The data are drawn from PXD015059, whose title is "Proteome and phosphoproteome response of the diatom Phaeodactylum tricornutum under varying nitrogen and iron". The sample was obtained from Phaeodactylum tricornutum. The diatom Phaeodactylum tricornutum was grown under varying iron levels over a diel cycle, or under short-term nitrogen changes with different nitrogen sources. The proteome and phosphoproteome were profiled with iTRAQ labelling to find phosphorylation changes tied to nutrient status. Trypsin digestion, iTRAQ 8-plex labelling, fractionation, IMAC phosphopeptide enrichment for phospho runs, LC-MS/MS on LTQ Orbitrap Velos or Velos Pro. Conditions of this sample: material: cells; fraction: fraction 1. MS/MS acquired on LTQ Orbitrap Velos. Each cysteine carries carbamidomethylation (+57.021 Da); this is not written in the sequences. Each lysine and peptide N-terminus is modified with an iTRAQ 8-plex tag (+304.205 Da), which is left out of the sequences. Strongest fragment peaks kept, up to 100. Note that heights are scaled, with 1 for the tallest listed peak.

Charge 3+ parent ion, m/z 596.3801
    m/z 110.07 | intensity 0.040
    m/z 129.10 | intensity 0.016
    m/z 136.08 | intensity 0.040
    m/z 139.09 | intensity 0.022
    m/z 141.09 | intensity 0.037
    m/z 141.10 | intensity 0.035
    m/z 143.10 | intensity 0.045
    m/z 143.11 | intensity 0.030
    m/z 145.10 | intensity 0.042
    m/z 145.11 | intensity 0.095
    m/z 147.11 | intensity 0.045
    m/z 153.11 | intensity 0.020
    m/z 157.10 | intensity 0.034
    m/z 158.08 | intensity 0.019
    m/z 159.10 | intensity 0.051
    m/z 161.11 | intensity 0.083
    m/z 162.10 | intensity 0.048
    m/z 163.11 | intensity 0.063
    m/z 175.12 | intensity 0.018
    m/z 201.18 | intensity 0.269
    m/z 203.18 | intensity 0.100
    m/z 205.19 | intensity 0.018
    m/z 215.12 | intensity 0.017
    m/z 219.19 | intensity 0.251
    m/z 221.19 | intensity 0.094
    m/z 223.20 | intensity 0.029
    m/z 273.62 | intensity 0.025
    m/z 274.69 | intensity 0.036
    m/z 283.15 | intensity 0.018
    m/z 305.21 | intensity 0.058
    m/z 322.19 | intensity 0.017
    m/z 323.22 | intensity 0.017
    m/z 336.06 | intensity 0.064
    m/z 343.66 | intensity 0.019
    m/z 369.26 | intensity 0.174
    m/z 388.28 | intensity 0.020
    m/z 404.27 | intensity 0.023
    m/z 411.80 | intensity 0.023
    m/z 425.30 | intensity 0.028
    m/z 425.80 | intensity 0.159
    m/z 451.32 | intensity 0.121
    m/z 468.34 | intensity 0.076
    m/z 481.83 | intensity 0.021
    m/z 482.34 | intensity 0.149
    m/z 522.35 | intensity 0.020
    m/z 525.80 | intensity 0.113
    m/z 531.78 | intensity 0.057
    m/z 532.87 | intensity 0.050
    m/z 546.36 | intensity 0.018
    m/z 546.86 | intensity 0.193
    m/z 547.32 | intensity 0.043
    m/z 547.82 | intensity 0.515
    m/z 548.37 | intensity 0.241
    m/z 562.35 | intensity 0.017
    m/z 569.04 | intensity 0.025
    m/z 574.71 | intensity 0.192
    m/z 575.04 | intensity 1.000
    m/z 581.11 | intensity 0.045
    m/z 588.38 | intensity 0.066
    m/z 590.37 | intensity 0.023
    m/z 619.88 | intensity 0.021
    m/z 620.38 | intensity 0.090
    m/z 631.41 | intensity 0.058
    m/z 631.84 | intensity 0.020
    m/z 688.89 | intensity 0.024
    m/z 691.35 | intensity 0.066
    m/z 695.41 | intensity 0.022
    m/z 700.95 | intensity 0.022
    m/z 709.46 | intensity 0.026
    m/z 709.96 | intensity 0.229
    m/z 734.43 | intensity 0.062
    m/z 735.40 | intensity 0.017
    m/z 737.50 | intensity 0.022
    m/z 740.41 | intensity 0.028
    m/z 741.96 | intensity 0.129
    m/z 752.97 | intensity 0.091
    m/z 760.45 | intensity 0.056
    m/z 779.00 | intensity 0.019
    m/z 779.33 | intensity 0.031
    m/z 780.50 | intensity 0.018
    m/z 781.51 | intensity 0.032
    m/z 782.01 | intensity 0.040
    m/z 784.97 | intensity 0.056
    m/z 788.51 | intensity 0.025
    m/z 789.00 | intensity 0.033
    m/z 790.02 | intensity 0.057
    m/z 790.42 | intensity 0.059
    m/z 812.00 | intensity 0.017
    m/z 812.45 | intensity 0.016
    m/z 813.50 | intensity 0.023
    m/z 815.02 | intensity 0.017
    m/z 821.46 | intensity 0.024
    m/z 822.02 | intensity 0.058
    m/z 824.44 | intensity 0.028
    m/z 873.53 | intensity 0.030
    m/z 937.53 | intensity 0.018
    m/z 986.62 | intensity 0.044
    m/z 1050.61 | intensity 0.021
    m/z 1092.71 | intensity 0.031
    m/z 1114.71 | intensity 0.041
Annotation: 274.69 y2^2 | 305.21 intact tag | 369.26 b1^2 | 425.80 b2^2 | 451.32 y1 | 482.34 b3^2 | 546.86 b4^2 | 548.37 y2 | 575.04 p-CH4SO^3 | 590.37 p-H2O^3 | 620.38 b5^2 | 631.41 y3-CH4SO | 695.41 y3 | 737.50 b1 | 760.45 y4-CH4SO | 824.44 y4 | 873.53 y5-CH4SO | 937.53 y5 | 986.62 y6-CH4SO | 1050.61 y6 | 1092.71 b4
Best candidate: KLLEM(+15.99)PK
Estimated probability: 0.99
Mods: oxidation on M5; Chemical formula: C60[13C]21H143N18[15N]3O20S; Mass error: +1.7 ppm; Neutral mass: 1786.118 Da